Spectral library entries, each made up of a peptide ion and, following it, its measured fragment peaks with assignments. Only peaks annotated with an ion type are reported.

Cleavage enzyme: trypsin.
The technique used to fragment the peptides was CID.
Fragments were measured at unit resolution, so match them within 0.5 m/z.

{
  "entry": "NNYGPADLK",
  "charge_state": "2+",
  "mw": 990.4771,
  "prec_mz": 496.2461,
  "peaks": [[212.07, 10, "b2-NH3"], [229.06, 26, "b2"], [260.21, 19, "y2"], [374.22, 7, "b3-H2O"], [375.25, 9, "y3"], [392.15, 65, "b3"], [432.21, 8, "b4-NH3"], [487.06, 42, "prec-H2O++"], [543.30, 18, "y5"], [600.41, 100, "y6"], [601.38, 6, "y6 isotope"], [732.18, 23, "b7"], [763.34, 85, "y7"], [828.48, 5, "b8-NH3"]]
}
Confidence in the match: very high, 99%

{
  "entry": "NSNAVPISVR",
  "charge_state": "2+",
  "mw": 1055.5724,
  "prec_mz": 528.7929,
  "peaks": [[175.21, 2, "y1"], [202.13, 5, "b2"], [274.28, 2, "y2"], [316.26, 2, "b3"], [361.32, 5, "y3"], [369.25, 6, "b4-H2O"], [370.35, 2, "b4-H2O isotope"], [387.27, 14, "b4"], [458.25, 3, "a5"], [468.19, 6, "b5-H2O"], [469.17, 19, "b5-NH3"], [470.37, 1, "b5-NH3 isotope"], [486.11, 50, "b5"], [519.69, 51, "prec-H2O++"], [571.38, 100, "y5"], [572.47, 9, "y5 isotope"], [670.50, 19, "y6"], [671.54, 2, "y6 isotope"], [741.52, 12, "y7"], [742.72, 2, "y7 isotope"], [855.51, 12, "y8"], [856.55, 2, "y8 isotope"]]
}
Confidence in the match: very high, 99%

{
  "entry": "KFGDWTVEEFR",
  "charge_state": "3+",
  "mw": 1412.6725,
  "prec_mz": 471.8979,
  "peaks": [[175.08, 5, "y1"], [322.17, 7, "y2"], [340.24, 24, "y5++"], [368.23, 12, "b6++"], [390.69, 4, "y6++"], [408.77, 53, "b7-H2O++"], [417.79, 17, "b7++"], [451.24, 22, "y3"], [452.30, 2, "y3 isotope"], [482.43, 6, "b8++"], [546.91, 7, "b9++"], [580.28, 100, "y4"], [581.27, 17, "y4 isotope"], [679.36, 19, "y5"], [680.47, 5, "y5 isotope"], [717.36, 9, "b6-H2O"], [718.21, 2, "b6-H2O isotope"], [735.33, 30, "b6"], [736.42, 6, "b6 isotope"], [834.41, 10, "b7"], [835.38, 4, "b7 isotope"]]
}
Confidence in the match: very high, 99%

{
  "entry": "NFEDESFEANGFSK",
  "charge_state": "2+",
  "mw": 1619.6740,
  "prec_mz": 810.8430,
  "peaks": [[234.06, 10, "y2 or a2"], [262.13, 15, "b2"], [391.12, 18, "b3"], [438.20, 18, "y4"], [552.33, 45, "y5"], [623.36, 67, "y6"], [635.37, 27, "b5"], [680.36, 13, "y12++"], [722.32, 23, "b6"], [735.34, 10, "y7-NH3"], [752.37, 77, "y7"], [753.87, 27, "y13++"], [801.91, 19, "prec-H2O++"], [851.42, 14, "b7-H2O"], [869.37, 17, "b7"], [899.43, 67, "y8"], [981.43, 13, "b8-NH3"], [986.50, 100, "y9"], [1052.46, 11, "b9-NH3"], [1069.39, 21, "b9"], [1115.58, 37, "y10"], [1183.43, 12, "b10"], [1230.60, 91, "y11"], [1341.58, 15, "y12-H2O"], [1359.59, 97, "y12"], [1387.74, 20, "b12"]]
}
Confidence in the match: very high, 99%

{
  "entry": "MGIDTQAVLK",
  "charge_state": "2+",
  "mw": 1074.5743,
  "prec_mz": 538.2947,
  "peaks": [[189.09, 9, "b2"], [260.21, 16, "y2"], [302.09, 18, "b3"], [417.17, 18, "b4"], [430.31, 18, "y4"], [444.32, 17, "y8++"], [529.41, 73, "prec-H2O++"], [558.42, 9, "y5"], [659.43, 36, "y6"], [756.49, 7, "y7-H2O"], [774.46, 100, "y7"], [775.46, 8, "y7 isotope"], [798.42, 6, "b8-H2O"], [816.43, 17, "b8"], [887.55, 27, "y8"], [929.52, 13, "b9"], [944.55, 43, "y9"]]
}
Confidence in the match: very high, 99%